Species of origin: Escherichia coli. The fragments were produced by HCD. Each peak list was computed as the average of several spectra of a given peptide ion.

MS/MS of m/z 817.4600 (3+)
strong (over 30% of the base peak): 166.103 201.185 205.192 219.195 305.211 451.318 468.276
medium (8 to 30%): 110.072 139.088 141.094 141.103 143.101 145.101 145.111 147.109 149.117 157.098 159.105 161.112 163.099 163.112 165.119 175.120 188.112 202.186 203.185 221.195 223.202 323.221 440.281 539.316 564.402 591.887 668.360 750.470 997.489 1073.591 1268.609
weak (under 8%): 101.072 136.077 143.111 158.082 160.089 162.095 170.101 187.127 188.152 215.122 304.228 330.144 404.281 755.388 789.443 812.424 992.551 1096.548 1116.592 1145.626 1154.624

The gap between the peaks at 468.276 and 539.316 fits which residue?
A gap of 71.040 fits alanine (A), residue mass 71.037.

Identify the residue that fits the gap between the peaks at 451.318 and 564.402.
Observed difference: 113.084. Matching residue: leucine or isoleucine (L/I). Residue mass: 113.084.

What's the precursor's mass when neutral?
(m/z − 1.00728) × 3 = 2449.358 Da.

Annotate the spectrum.
m/z 451.318: y1
m/z 564.402: y2
m/z 750.470: y4
m/z 591.887: y5++
m/z 468.276: b1
m/z 539.316: b2
m/z 668.360: b3
m/z 755.388: b4
m/z 997.489: b7
m/z 1096.548: b8
m/z 1268.609: b10
m/z 440.281: a1
m/z 101.072: imm Q
m/z 136.077: imm Y
m/z 305.211: whole tag

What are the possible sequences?
(+304.21)-YAESGGQVGDK(+304.21)GELK(+304.21)
Estimated confidence: confident, 99%

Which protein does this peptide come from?
Alanine--tRNA ligase (alaS, P00957), residues 499 to 513.